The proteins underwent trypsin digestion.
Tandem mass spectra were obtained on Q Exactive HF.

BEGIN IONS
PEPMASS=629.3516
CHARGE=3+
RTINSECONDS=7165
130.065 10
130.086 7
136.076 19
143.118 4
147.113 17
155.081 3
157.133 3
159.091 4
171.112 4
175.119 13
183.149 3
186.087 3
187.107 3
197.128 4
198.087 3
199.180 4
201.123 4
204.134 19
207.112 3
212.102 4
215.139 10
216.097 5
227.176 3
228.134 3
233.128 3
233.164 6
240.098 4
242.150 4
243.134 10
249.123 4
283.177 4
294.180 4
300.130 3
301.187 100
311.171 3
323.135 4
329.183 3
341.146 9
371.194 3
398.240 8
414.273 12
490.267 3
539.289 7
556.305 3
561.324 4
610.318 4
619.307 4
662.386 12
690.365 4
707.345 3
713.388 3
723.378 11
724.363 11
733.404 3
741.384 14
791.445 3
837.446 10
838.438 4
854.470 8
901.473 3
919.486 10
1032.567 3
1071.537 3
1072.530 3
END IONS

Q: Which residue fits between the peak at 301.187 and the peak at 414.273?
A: The two peaks differ by 113.086; this matches leucine or isoleucine (L/I), residue mass 113.084.

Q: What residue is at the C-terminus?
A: Lysine (K).

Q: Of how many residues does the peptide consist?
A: The peptide is 18 residues long.

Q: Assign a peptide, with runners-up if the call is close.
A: QSLINAGGIIEQTFLPGK, probability 99%

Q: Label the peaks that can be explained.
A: y1-NH3 = 130.086, int. GI-CO = 143.118, y1 = 147.113, int. PG = 155.081, int. GI = 171.112, int. NA = 186.087, y2-NH3 = 187.107, b2-H2O = 198.087, int. LI-CO = 199.180, int. SL = 201.123, y2 = 204.134, int. IE-CO = 215.139, b2 = 216.097, int. LI = 227.176, int. IN = 228.134, int. IE = 243.134, int. TF = 249.123, y3-H2O = 283.177, int. NAGG = 300.130, y3 = 301.187, b3-H2O = 311.171, b3 = 329.183, int. IEQ = 371.194, y4 = 414.273, int. QTFL = 490.267, b5 = 556.305, b6-NH3 = 610.318, y6 = 662.386, a8 = 713.388, b8-H2O = 723.378, b8-NH3 = 724.363, b8 = 741.384, b9-NH3 = 837.446, b9 = 854.470, y8-H2O = 901.473, y8 = 919.486, y9 = 1032.567

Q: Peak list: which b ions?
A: b2, b3, b5, b8 and b9.

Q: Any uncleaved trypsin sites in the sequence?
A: Missed cleavages: none.